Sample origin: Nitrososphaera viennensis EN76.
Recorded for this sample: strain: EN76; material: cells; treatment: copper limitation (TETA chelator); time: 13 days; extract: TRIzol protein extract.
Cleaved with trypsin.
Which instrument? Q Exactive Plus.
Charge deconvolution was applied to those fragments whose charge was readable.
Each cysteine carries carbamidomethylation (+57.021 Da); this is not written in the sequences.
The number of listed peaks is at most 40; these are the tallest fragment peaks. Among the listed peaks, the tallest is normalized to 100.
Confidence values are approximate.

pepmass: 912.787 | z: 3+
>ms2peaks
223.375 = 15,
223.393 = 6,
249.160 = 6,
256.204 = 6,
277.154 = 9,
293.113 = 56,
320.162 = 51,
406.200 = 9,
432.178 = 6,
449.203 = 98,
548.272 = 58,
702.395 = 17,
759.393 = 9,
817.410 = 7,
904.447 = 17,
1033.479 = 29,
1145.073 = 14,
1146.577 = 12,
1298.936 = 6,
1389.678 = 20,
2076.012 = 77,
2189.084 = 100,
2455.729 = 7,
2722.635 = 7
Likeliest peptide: (carb)-IYEVLNSLEDKGWLESDSSRPQK (0.90)
Theoretical neutral mass: 2735.3402 Da | Matched intensity: 86% | Bond coverage: 11 of 22 | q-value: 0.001 | From protein: Transcription regulator, TrmB (NVIE_007550, A0A060HHE0) | Species: Nitrososphaera viennensis | Neutral mass: 2735.339 Da | Order taken from the database: I1-Y2, N6-D10, G12-W13, S18-K23
Assigned peaks:
2189.084	y19
449.203	b3
2076.012	y18
548.272	b4
293.113	YE internal
320.162	b2
1033.479	y9
1389.678	y12
702.395	y6
904.447	y8
1146.577	y10
759.393	y13++
817.410	y7